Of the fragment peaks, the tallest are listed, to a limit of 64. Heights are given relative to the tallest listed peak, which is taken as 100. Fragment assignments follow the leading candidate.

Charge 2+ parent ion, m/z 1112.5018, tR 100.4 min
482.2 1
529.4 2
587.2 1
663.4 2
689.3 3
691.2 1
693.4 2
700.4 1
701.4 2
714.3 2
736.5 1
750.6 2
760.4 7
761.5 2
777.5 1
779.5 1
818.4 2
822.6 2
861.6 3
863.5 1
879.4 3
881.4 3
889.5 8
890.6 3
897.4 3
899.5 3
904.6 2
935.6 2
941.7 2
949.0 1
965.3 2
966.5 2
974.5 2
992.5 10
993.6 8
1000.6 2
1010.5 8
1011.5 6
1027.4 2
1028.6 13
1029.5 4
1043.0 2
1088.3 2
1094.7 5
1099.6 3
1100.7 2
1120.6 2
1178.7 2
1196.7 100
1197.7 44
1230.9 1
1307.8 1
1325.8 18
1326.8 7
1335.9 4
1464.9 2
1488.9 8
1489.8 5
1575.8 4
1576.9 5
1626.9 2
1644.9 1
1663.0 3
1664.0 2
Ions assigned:
- 529.4: y4
- 689.3: y5 +C[+57.0215]
- 760.4: y6 +A
- 889.5: y7 +E
- 1099.6: y9 +PI
- 1196.7: y10 +P
- 1325.8: y11 +E
- 1488.9: y12 +Y
- 1575.8: y13 +S
- 1663.0: y14 +S
- 899.5: b8
- 1028.6: b9 +E
- 1335.9: b12 +PPI
- 1464.9: b13 +E
- 1178.7: y10-H2O
- 881.4: b8-H2O
- 1010.5: b9-H2O
- 761.5: y6+i
- 890.6: y7+i
- 1029.5: b9+i
- 1100.7: y9+i
- 1197.7: y10+i
- 1326.8: y11+i
- 1489.8: y12+i
- 1576.9: y13+i
- 1664.0: y14+i
Candidate: MSELTSSYEPPIEAC[+57.0215]GTWR[+10.0083]
Reliability: almost certain, 99%
PTMs: carbamidomethylation on C15 and a heavy SILAC label on R19
Elemental formula: C89[13C]6H144N20[15N]4O33S2
Calculated monoisotopic mass: 2222.9852 Da
Mass error: +1.7 ppm
Share of listed intensity explained: 75%
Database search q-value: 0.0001
Protein match: Iron-sulfur cluster repair protein ScdA (scdA, A6QDN3)
Location: 177-195
Neutral mass: 2222.989 Da
Residues the ladder does not order: M1-T5, P11-I12, G16-R19

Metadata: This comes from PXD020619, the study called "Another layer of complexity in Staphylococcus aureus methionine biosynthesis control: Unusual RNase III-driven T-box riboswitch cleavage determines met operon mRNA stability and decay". Origin (species): Staphylococcus aureus subsp. aureus str. Newman. Digestion was done with trypsin. Fragmentation was carried out by CID. MS2 resolution: low (0.5 m/z tolerance).